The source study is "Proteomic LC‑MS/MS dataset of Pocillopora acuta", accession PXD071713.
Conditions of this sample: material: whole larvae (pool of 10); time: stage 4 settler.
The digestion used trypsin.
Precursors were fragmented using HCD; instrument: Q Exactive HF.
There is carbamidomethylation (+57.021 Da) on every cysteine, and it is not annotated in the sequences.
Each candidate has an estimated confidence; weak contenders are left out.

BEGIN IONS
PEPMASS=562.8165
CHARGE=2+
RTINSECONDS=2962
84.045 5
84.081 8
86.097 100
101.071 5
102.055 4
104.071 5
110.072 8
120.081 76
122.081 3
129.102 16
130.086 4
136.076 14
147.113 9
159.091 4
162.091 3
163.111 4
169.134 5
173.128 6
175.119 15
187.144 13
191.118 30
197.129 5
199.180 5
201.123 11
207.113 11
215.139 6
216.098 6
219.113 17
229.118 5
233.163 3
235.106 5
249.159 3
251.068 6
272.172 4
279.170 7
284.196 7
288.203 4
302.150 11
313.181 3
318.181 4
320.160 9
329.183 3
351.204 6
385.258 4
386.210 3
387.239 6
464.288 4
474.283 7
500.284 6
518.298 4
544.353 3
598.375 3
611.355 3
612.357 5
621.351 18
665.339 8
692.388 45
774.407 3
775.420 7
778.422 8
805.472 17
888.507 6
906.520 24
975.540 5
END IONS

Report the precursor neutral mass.
1123.618 Da, from (m/z − 1.00728) × 2.

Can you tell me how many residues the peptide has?
Residues: 9.

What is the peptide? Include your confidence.
AFTIAFWLR, 0.99

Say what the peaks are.
86.097 imm(L/I) | 120.081 imm(F) | 692.388 y5 | 191.118 a2 | 906.520 y7 | 621.351 y4 | 805.472 y6 | 219.113 b2 | 175.119 y1 | 187.144 internal TI-CO | 302.150 b3-H2O | 320.160 b3 | 474.283 y3 | 888.507 y7-H2O | 215.139 internal TI | 197.129 internal TI-H2O | 159.091 imm(W) | 288.203 y2

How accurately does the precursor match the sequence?
The calculated m/z is 562.8162, so the error is +0.5 ppm.

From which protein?
Sushi, von Willebrand factor type A, EGF and pentraxin domain-containing protein 1 (pdam_00018331, A0A3M6TIX2, Pocillopora damicornis), residues 1393 to 1401 (not unique: other genes encoding it, 1).